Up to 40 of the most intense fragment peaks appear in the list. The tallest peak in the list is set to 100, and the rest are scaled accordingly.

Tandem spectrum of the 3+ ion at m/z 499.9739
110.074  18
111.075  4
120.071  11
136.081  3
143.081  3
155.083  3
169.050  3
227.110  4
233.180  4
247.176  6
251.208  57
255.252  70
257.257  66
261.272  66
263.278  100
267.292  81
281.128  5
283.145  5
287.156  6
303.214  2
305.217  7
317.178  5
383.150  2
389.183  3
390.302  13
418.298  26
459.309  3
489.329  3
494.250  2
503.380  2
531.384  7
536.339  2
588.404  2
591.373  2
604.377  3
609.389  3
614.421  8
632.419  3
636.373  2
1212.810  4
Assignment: (+304.21)-LITEQASK(+304.21)
Estimated confidence: fairly confident
Modified residues: a TMTpro tag on the N-terminus and a TMTpro tag on K8; Error: -4.0 ppm; Cleavages seen: 4 of 7; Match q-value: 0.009; Order not fixed by the main ion series: E4-Q5, A6-K8
Fragment ions:
* 305.217 = tag ion
* 390.302 = a1
* 418.298 = b1
* 503.380 = a2
* 531.384 = b2
* 591.373 = y3-H2O
* 609.389 = y3
* 614.421 = b3-H2O
* 632.419 = b3

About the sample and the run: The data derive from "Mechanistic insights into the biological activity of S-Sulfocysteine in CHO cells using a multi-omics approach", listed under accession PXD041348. The biological source of the sample is Cricetulus griseus. Sample conditions: run type: fraction series; strain: CHO-K1 GS; material: cells; extract: tryptic peptides, high pH reversed-phase fraction; fraction: fraction 3. The peptides come from proteins digested with trypsin. Acquisition instrument: timsTOF Pro.